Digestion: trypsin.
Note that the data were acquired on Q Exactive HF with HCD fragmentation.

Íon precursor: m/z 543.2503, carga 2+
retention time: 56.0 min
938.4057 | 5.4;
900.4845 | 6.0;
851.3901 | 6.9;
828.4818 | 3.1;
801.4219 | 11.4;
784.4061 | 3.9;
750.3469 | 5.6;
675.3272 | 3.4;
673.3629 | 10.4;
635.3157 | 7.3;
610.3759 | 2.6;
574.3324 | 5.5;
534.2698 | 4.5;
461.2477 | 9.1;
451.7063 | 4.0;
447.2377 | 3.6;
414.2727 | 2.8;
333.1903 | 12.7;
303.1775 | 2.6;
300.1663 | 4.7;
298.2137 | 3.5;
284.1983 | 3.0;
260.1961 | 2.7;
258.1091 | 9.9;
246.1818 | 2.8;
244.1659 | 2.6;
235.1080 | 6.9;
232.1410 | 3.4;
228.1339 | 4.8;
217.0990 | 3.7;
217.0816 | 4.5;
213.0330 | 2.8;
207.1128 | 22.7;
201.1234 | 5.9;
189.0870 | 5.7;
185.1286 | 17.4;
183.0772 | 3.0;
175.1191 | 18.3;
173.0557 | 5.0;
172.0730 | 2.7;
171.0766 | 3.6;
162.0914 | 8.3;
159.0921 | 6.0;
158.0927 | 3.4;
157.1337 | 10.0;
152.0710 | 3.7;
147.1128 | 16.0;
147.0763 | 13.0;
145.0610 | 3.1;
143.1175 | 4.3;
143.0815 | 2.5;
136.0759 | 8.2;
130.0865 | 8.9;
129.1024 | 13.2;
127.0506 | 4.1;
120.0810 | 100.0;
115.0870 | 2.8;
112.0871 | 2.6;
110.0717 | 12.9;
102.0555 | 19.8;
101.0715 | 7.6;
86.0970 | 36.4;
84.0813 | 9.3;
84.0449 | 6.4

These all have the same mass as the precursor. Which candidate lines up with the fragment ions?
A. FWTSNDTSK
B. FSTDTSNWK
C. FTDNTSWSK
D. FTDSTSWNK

Candidate B. Count the b and y ions that match: 2 for A, 9 for B, 2 for C and 5 for D.

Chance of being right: 0.99
Peak assignments:
  147.1128 y1
  333.1903 y2
  447.2377 y3
  534.2698 y4
  635.3157 y5
  750.3469 y6
  851.3901 y7
  938.4057 y8
  235.1080 b2
  129.1024 y1-H2O
  130.0865 y1-NH3
  217.0990 b2-H2O
  207.1128 a2
  84.0813 Imm-K-NH3
  120.0810 Imm-F
  159.0921 Imm-W